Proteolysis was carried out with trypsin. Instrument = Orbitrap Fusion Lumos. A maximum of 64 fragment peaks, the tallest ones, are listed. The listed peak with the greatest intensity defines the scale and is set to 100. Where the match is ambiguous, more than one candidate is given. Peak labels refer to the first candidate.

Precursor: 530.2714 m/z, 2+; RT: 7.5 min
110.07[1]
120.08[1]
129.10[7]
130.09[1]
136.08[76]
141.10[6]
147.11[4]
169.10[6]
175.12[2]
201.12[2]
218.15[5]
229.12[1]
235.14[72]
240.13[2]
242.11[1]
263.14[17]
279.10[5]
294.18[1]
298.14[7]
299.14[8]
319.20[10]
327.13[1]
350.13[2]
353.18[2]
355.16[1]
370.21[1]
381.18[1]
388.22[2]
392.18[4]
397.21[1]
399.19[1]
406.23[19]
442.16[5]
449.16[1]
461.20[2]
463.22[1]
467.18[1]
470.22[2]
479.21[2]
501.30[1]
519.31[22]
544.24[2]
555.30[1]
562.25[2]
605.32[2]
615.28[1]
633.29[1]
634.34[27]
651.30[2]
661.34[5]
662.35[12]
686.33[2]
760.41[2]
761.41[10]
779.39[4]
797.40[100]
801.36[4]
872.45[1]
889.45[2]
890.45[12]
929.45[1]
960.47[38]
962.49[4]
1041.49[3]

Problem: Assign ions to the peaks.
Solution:
129.10: y1-H2O
130.09: y1-NH3
136.08: imm. Y
147.11: y1
201.12: y2-NH3
218.15: y2
229.12: int DI
235.14: a2
263.14: b2
279.10: int YD
299.14: int YY-CO
319.20: y3
327.13: int YY
388.22: y4-H2O
392.18: int YDI
406.23: y4
442.16: int YYD
479.21: int YDIS
501.30: y5-H2O
519.31: y5
634.34: y6
779.39: y7-H2O
797.40: y7
960.47: y8

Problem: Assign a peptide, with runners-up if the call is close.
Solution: VYYDISTAK
Estimated confidence: 99%
Other possibilities: nothing close